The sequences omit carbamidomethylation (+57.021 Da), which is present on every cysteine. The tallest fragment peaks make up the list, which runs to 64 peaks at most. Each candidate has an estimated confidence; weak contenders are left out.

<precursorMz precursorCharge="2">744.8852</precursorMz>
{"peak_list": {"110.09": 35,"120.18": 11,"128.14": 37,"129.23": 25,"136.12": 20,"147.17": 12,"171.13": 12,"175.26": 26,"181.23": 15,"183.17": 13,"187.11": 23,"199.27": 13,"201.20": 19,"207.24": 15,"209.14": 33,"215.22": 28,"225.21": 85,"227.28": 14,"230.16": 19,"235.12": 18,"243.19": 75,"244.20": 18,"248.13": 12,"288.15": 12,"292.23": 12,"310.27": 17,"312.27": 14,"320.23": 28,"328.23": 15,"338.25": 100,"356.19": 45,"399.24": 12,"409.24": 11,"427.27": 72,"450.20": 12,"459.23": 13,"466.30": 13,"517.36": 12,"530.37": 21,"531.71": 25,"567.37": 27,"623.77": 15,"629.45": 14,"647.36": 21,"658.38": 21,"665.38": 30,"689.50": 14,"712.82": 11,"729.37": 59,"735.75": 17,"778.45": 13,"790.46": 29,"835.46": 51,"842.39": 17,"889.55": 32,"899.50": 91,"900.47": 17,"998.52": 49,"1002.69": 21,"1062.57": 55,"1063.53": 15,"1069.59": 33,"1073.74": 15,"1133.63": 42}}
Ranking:
- (+42.01)-LSIAYGIAQAM(+15.99)HR, 0.85
Modifications: acetylation on the N-terminus and oxidation on M11
Monoisotopic mass: 1487.7555 Da
Precursor error: +0.2 ppm
Explained intensity: 57%
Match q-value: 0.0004
Observed mass: 1487.756 Da
Order taken from the database: L1-S2
Fragment annotation: [(175.26, "y_1"), (312.27, "y_2"), (459.23, "y_3"), (530.37, "y_4"), (658.38, "y_5"), (729.37, "y_6"), (842.39, "y_7"), (899.50, "y_8"), (1062.57, "y_9"), (1133.63, "y_10"), (567.37, "y_10 2+"), (243.19, "b_2"), (356.19, "b_3"), (427.27, "b_4"), (647.36, "b_6"), (225.21, "b_2-H2O"), (338.25, "b_3-H2O"), (409.24, "b_4-H2O"), (629.45, "b_6-H2O"), (128.14, "a_1"), (215.22, "a_2"), (328.23, "a_3"), (399.24, "a_4"), (110.09, "immonium H"), (136.12, "immonium Y"), (900.47, "y_8 13C"), (1063.53, "y_9 13C")]

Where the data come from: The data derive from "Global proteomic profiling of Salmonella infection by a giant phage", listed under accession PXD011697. Conditions of this sample: organism: Salmonella enterica serovar Typhimurium; material: cells; medium: M9CA medium with glucose. Digest: trypsin. MS used: Orbitrap Fusion Lumos. Expect fragment mass errors of up to 0.5 m/z.